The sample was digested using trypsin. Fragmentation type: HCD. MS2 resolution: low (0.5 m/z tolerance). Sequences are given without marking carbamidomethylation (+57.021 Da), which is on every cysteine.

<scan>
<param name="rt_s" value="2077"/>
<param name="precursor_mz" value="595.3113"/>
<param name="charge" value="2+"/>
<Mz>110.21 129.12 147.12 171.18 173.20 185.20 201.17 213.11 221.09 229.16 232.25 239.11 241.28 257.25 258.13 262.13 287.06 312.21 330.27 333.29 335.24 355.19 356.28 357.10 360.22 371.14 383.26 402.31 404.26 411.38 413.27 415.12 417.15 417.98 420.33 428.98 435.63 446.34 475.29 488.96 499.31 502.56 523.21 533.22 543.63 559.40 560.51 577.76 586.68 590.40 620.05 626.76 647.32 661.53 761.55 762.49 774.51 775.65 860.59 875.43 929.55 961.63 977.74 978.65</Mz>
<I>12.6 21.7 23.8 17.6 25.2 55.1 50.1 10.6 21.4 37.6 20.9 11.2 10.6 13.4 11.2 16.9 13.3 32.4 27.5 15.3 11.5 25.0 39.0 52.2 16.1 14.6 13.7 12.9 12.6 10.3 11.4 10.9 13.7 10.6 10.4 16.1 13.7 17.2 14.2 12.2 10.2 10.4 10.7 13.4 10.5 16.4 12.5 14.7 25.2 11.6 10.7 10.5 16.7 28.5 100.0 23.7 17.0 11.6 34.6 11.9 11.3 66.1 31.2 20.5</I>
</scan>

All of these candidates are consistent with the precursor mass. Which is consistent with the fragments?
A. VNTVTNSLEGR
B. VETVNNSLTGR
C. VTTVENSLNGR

Best fit: B

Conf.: near certain, 99%
Peak annotations:
* 201.17 = a2
* 229.16 = b2
* 232.25 = y2
* 312.21 = b3-H2O
* 330.27 = b3
* 333.29 = y3
* 411.38 = b4-H2O
* 446.34 = y4
* 586.68 = parent-H2O(2+)
* 647.32 = y6
* 761.55 = y7
* 762.49 = y7+i
* 860.59 = y8
* 961.63 = y9